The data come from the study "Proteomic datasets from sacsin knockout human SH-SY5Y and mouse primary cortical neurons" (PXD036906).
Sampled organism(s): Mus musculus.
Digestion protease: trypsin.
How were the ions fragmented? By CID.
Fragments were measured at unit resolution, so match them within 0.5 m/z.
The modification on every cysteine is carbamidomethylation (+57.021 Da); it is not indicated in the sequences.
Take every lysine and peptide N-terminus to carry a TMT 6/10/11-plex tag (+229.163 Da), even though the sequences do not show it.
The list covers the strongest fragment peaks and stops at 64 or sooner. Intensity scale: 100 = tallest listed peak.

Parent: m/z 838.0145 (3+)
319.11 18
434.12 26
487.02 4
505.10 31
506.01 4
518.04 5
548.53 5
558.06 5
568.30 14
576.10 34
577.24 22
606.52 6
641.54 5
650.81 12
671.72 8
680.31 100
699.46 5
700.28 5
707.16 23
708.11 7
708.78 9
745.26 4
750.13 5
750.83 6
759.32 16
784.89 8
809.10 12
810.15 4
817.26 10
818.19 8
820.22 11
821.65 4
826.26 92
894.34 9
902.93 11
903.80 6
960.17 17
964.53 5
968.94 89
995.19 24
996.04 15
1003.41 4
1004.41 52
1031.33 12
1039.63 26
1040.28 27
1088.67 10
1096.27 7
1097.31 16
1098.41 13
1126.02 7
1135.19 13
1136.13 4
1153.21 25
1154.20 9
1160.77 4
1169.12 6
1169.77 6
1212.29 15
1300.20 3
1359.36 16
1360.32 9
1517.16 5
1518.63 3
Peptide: QCSGFCENFGTCQMAADGSR (prob. 0.99)
PTMs: only the fixed ones | Elemental formula: C97[13C]4H155N30[15N]O36S4 | Protein match: Prolow-density lipoprotein receptor-related protein 1 (Lrp1, Q91ZX7) | Measured neutral mass: 2511.022 Da
Explained peaks: 319.11 (y3), 434.12 (y4), 487.02 (y5-H2O), 505.10 (y5), 506.01 (y5+i), 518.04 (b2), 548.53 (y10^2), 558.06 (y6-H2O), 568.30 (y11-H2O^2), 576.10 (y6), 650.81 (y12^2), 680.31 (b9^2), 707.16 (y7), 708.11 (y7+i), 708.78 (b10^2), 750.13 (b11-H2O^2), 759.32 (b11^2), 809.10 (b5), 810.15 (b5+i), 817.26 (y8-H2O), 894.34 (b13-H2O^2), 968.94 (b14^2), 995.19 (y9), 996.04 (y9+i), 1004.41 (b15^2), 1040.28 (b16^2), 1096.27 (y10), 1097.31 (b17^2), 1126.02 (b18^2), 1153.21 (y11), 1154.20 (y11+i), 1212.29 (b8), 1300.20 (y12), 1359.36 (b9), 1360.32 (b9+i)